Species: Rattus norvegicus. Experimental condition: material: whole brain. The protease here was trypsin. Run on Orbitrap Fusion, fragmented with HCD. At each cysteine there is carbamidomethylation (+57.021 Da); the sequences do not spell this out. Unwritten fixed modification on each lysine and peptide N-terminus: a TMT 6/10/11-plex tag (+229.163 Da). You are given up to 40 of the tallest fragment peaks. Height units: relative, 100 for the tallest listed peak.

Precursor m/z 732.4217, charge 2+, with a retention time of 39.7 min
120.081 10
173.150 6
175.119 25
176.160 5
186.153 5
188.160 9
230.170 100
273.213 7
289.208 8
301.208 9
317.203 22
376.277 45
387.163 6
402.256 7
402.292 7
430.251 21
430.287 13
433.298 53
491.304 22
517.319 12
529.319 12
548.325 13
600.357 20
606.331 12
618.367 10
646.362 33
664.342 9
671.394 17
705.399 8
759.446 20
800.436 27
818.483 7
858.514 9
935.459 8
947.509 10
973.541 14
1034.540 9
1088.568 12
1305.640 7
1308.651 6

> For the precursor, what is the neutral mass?
It is 1462.829 Da, since (m/z − 1.00728) × 2 gives that value.

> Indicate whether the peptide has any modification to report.
No.

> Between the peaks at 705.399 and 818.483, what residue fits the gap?
The distance between the peaks is 113.084, which fits the residue mass of leucine or isoleucine (L/I), 113.084.

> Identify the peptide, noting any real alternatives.
SLSELVDDK
Conf.: very strong, 99%
Could also be: none found

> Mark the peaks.
376.277 [y1], 491.304 [y2], 606.331 [y3], 705.399 [y4], 818.483 [y5], 317.203 [b1], 430.287 [b2], 517.319 [b3], 646.362 [b4], 759.446 [b5], 858.514 [b6], 973.541 [b7], 1088.568 [b8], 289.208 [a1], 402.292 [a2], 618.367 [a4], 230.170 [tag ion]
Likely co-fragmented peptide: AEVAAEFLNDR (2+), giving 175.119 [y1], 430.251 [b2], 529.319 [b3], 600.357 [b4], 664.342 [y5], 671.394 [b5], 800.436 [b6], 935.459 [y8], 947.509 [b7]